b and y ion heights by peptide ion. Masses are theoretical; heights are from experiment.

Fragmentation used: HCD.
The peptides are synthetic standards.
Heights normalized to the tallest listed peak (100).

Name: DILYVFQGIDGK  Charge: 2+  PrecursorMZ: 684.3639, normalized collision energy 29
- 147.113 [1] y1+
- 204.134 [11] y2+
- 229.118 [97] b2+
- 319.161 [20] y3+
- 342.202 [69] b3+
- 432.245 [6] y4+
- 489.267 [31] y5+
- 505.266 [22] b4+
- 513.766 [3] y9++
- 570.308 [4] y10++
- 604.334 [7] b5+
- 617.325 [15] y6+
- 764.394 [94] y7+
- 863.462 [96] y8+
- 936.483 [3] b8+
- 1026.526 [100] y9+
- 1139.609 [40] y10+

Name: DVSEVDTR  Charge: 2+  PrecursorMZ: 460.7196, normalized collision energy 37
- 175.119 [10] y1+
- 215.103 [14] b2+
- 276.167 [100] y2+
- 302.135 [1] b3+
- 391.194 [7] y3+
- 431.177 [1] b4+
- 490.262 [15] y4+
- 619.305 [8] y5+
- 706.337 [52] y6+

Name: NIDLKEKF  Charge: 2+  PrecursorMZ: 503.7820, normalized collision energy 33
- 166.086 [26] y1+
- 228.134 [31] b2+
- 276.163 [2] y4++
- 294.181 [27] y2+
- 332.705 [8] y5++
- 343.161 [19] b3+
- 390.219 [10] y6++
- 423.224 [22] y3+
- 446.761 [11] y7++
- 456.245 [3] b4+
- 551.319 [31] y4+
- 664.403 [30] y5+
- 713.383 [6] b6+
- 779.430 [100] y6+
- 892.514 [6] y7+

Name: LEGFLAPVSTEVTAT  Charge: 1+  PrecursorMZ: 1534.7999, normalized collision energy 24
- 560.308 [2] b5+
- 631.345 [16] b6+
- 708.341 [2] y7+
- 728.398 [3] b7+
- 827.466 [29] b8+
- 904.462 [100] y9+
- 914.498 [11] b9+
- 975.499 [25] y10+
- 1015.546 [10] b10+
- 1088.583 [5] y11+
- 1144.589 [22] b11+
- 1235.652 [1] y12+
- 1243.657 [51] b12+
- 1292.673 [8] y13+
- 1344.705 [26] b13+
- 1415.742 [35] b14+

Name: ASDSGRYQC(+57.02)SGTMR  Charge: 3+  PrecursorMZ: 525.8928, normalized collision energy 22
- 159.076 [22] b2+
- 274.103 [3] b3+
- 356.149 [1] y6++
- 361.135 [4] b4+
- 433.194 [3] b8++
- 464.229 [5] y4+
- 551.261 [8] y5+
- 579.761 [2] y9++
- 608.271 [20] y10++
- 651.788 [36] y11++
- 709.301 [100] y12++
- 711.291 [7] y6+
- 752.817 [30] y13++
- 865.380 [2] b8+

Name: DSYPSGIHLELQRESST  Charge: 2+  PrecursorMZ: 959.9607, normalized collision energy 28
- 203.066 [3] b2+
- 366.130 [3] b3+
- 463.182 [1] b4+
- 579.273 [5] y5+
- 600.304 [11] y10++
- 607.236 [3] b6+
- 685.357 [4] y12++
- 707.332 [5] y6+
- 720.320 [4] b7+
- 728.873 [3] y13++
- 748.878 [3] b13++
- 777.400 [100] y14++
- 813.400 [7] b14++
- 820.416 [11] y7+
- 856.916 [8] b15++
- 857.379 [11] b8+
- 858.931 [18] y15++
- 900.432 [8] b16++
- 902.447 [22] y16++
- 949.458 [18] y8+
- 970.463 [7] b9+
- 1062.543 [15] y9+
- 1099.505 [4] b10+
- 1199.601 [23] y10+
- 1212.589 [3] b11+
- 1312.686 [3] y11+
- 1369.707 [3] y12+
- 1456.739 [1] y13+

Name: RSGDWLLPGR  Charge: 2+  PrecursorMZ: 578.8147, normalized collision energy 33
- 175.119 [29] y1+
- 232.140 [2] y2+
- 244.140 [2] b2+
- 301.162 [2] b3+
- 329.193 [29] y3+
- 358.180 [1] b6++
- 416.189 [100] b4+
- 442.277 [9] y4+
- 555.361 [6] y5+
- 602.268 [10] b5+
- 715.352 [21] b6+
- 741.441 [91] y6+
- 828.436 [38] b7+
- 856.468 [2] y7+
- 913.489 [8] y8+
- 982.510 [12] b9+
- 1000.521 [23] y9+

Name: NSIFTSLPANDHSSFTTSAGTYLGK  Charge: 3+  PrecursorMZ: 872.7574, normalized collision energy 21
- 202.082 [12] b2+
- 315.166 [39] b3+
- 462.235 [5] b4+
- 563.282 [3] b5+
- 709.388 [2] y7+
- 763.398 [3] b7+
- 927.437 [76] y18++
- 983.979 [18] y19++
- 1027.495 [29] y20++
- 1068.995 [2] b21++
- 1078.019 [41] y21++
- 1151.553 [100] y22++
- 1208.095 [12] y23++
- 1456.707 [3] y14+

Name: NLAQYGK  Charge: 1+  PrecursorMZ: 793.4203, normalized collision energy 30
- 204.134 [7] y2+
- 228.134 [65] b2+
- 299.171 [40] b3+
- 367.198 [100] y3+
- 427.230 [67] b4+
- 495.256 [58] y4+
- 566.293 [83] y5+
- 590.293 [55] b5+
- 647.315 [11] b6+
- 679.377 [17] y6+

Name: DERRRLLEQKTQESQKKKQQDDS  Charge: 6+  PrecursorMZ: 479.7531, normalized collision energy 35
- 106.050 [100] y1+
- 221.077 [21] y2+
- 238.465 [2] b5+++
- 245.077 [3] b2+
- 276.160 [2] b6+++
- 356.868 [12] b8+++
- 399.555 [20] b9+++
- 401.178 [1] b3+
- 413.736 [5] b6++
- 442.253 [66] b10+++
- 475.936 [10] b11+++
- 518.622 [7] b12+++
- 534.799 [21] b8++
- 561.636 [11] b13+++
- 598.828 [13] b9++
- 633.333 [12] b15+++
- 660.823 [3] y11++
- 662.876 [16] b10++
- 676.031 [3] b16+++
- 720.316 [3] y6+

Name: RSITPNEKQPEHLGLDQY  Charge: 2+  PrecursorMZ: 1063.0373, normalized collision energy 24
- 765.905 [33] b13++
- 850.958 [33] b15++
- 908.471 [100] b16++
- 972.500 [33] b17++
- 1071.510 [33] y9+

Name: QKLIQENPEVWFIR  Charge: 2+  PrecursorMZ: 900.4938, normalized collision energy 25
- 175.119 [19] y1+
- 257.161 [19] b2+
- 288.203 [8] y2+
- 370.245 [62] b3+
- 435.271 [31] y3+
- 483.329 [27] b4+
- 611.388 [12] b5+
- 621.351 [42] y4+
- 720.419 [19] y5+
- 740.430 [12] b6+
- 836.464 [31] y13++
- 849.462 [4] y6+
- 854.473 [23] b7+
- 946.515 [100] y7+
- 1060.557 [58] y8+
- 1179.637 [12] b10+
- 1189.600 [62] y9+
- 1317.659 [96] y10+
- 1365.716 [8] b11+
- 1430.743 [65] y11+
- 1543.827 [65] y12+
- 1625.869 [8] b13+

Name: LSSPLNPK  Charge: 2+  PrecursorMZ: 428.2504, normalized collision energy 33
- 147.113 [19] y1+
- 201.123 [66] b2+
- 244.166 [66] y2+
- 284.676 [50] y5++
- 288.155 [8] b3+
- 328.192 [7] y6++
- 358.208 [45] y3+
- 471.293 [29] y4+
- 568.345 [76] y5+
- 655.377 [100] y6+

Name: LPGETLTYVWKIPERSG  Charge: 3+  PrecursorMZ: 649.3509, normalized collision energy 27
- 211.144 [19] b2+
- 273.138 [4] y5++
- 329.680 [4] y6++
- 393.727 [7] y7++
- 397.208 [7] b4+
- 486.767 [15] y8++
- 498.256 [7] b5+
- 545.268 [100] y5+
- 617.833 [4] y10++
- 644.850 [15] b11++
- 658.352 [44] y6+
- 668.356 [11] y11++
- 701.392 [15] b12++
- 724.898 [11] y12++
- 775.422 [30] y13++
- 786.447 [19] y7+
- 839.944 [11] y14++
- 868.454 [85] y15++
- 875.451 [7] b8+
- 916.981 [41] y16++
- 972.526 [22] y8+
- 974.519 [11] b9+
- 1160.599 [7] b10+